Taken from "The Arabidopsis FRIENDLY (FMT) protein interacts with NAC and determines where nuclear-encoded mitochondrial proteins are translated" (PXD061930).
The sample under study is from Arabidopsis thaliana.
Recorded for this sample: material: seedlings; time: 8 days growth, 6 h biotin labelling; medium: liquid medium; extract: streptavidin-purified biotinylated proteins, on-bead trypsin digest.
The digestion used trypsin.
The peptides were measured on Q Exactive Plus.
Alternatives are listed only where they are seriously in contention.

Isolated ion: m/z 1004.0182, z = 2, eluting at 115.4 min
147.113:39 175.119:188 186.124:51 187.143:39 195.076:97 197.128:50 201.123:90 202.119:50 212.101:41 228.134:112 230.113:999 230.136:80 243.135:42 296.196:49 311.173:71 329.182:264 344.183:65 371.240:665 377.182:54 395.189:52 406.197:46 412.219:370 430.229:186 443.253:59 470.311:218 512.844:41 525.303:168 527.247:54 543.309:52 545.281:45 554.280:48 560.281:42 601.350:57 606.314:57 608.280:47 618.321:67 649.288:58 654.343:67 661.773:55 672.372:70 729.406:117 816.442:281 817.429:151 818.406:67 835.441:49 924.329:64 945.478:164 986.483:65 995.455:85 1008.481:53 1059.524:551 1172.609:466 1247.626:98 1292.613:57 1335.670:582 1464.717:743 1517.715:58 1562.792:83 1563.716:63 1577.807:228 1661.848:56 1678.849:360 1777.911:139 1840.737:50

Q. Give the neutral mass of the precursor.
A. The m/z less the proton mass (1.00728), all multiplied by 2, is 2006.022 Da.

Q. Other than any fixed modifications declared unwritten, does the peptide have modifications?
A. No, none.

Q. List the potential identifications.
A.
1. TQVTIEYINESGAMVPVR [99%]

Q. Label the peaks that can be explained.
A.
* 175.119 = y1
* 371.240 = y3
* 470.311 = y4
* 601.350 = y5
* 729.406 = y7
* 816.442 = y8
* 945.478 = y9
* 1059.524 = y10
* 1172.609 = y11
* 1335.670 = y12
* 1464.717 = y13
* 1577.807 = y14
* 1678.849 = y15
* 1777.911 = y16
* 230.113 = b2
* 329.182 = b3
* 430.229 = b4
* 543.309 = b5
* 212.101 = b2-H2O
* 311.173 = b3-H2O
* 412.219 = b4-H2O
* 525.303 = b5-H2O
* 654.343 = b6-H2O
* 202.119 = a2
* 197.128 = internal VP
* 201.123 = internal VT
* 228.134 = internal QV
* 243.135 = internal IE
* 296.196 = internal VPV
* 344.183 = internal TIE
* 406.197 = internal IEY
* 443.253 = internal VTIE

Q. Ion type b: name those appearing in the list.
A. b2, b3, b4 and b5.

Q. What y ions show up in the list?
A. y1, y3, y4, y5, y7, y8, y9, y10, y11, y12, y13, y14, y15 and y16.